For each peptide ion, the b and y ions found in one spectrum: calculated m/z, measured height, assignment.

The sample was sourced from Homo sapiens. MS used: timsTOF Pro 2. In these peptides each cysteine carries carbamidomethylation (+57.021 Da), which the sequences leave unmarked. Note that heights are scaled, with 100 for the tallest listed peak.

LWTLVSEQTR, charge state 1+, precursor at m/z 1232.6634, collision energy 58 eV
300.171 | 54 b_2
401.218 | 49 b_3
404.225 | 100 y_3
514.302 | 24 b_4
613.371 | 39 b_5
719.368 | 40 y_6
832.452 | 74 y_7
933.500 | 57 y_8
957.504 | 32 b_8
1058.552 | 14 b_9

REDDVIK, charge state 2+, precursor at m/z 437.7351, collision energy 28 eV
260.197 | 6 y_2
286.151 | 9 b_2
359.265 | 6 y_3
401.178 | 24 b_3
474.292 | 3 y_4
516.205 | 100 b_4
615.273 | 37 b_5
718.362 | 3 y_6
728.357 | 23 b_6

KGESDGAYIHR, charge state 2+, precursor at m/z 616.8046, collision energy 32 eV
402.198 | 61 b_4
425.262 | 93 y_3
517.225 | 100 b_5
588.325 | 18 y_4
716.384 | 41 y_6
831.411 | 50 y_7
921.431 | 48 b_9

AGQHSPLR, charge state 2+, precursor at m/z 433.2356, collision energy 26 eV
257.124 | 33 b_3
385.256 | 43 y_3
394.183 | 14 b_4
472.288 | 100 y_4
481.215 | 15 b_5
578.268 | 31 b_6
609.347 | 71 y_5
691.352 | 12 b_7
737.405 | 11 y_6
794.427 | 12 y_7

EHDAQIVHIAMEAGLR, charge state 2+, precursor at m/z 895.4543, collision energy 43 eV
382.136 | 65 b_3
416.262 | 65 y_4
453.173 | 56 b_4
581.231 | 19 b_5
694.315 | 47 b_6
747.382 | 65 y_7
793.384 | 100 b_7
997.525 | 70 y_9

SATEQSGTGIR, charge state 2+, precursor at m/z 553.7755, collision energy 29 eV
260.124 | 35 b_3
288.203 | 45 y_2
345.224 | 41 y_3
389.167 | 34 b_4
446.272 | 16 y_4
503.294 | 52 y_5
517.225 | 31 b_5
590.326 | 98 y_6
604.257 | 8 b_6
718.384 | 100 y_7
847.427 | 31 y_8
932.432 | 24 b_10
948.474 | 28 y_9

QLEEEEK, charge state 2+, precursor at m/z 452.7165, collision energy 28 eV
276.155 | 37 y_2
405.198 | 47 y_3
534.241 | 42 y_4
663.283 | 100 y_5
758.320 | 30 b_6
776.367 | 25 y_6

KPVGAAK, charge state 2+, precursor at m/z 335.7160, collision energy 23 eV
289.187 | 48 y_3
346.208 | 50 y_4
445.277 | 100 y_5
453.282 | 37 b_5
524.319 | 10 b_6
542.330 | 88 y_6

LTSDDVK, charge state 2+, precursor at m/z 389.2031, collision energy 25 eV
246.181 | 19 y_2
361.208 | 6 y_3
476.235 | 22 y_4
563.267 | 100 y_5
664.315 | 82 y_6

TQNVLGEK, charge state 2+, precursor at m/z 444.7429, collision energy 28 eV
230.114 | 10 b_2
276.155 | 5 y_2
333.177 | 56 y_3
344.156 | 13 b_3
443.225 | 7 b_4
446.261 | 59 y_4
545.329 | 30 y_5
556.309 | 1 b_5
613.330 | 1 b_6
659.372 | 100 y_6
742.373 | 1 b_7
787.431 | 18 y_7

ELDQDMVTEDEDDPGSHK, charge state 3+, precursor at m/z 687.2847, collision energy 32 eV
243.134 | 42 b_2
284.172 | 54 y_2
358.161 | 28 b_3
371.204 | 76 y_3
378.170 | 61 y_7²⁺
428.225 | 29 y_4
442.691 | 28 y_8²⁺
486.219 | 56 b_4
500.204 | 46 y_9²⁺
525.278 | 64 y_5
564.726 | 66 y_10²⁺
601.246 | 61 b_5
615.249 | 61 y_11²⁺
640.305 | 44 y_6
664.784 | 52 y_12²⁺
730.304 | 48 y_13²⁺
732.287 | 51 b_6
755.332 | 25 y_7
787.817 | 100 y_14²⁺
831.355 | 10 b_7
851.847 | 24 y_15²⁺
884.374 | 23 y_8
909.360 | 93 y_16²⁺
999.401 | 23 y_9
1229.492 | 22 y_11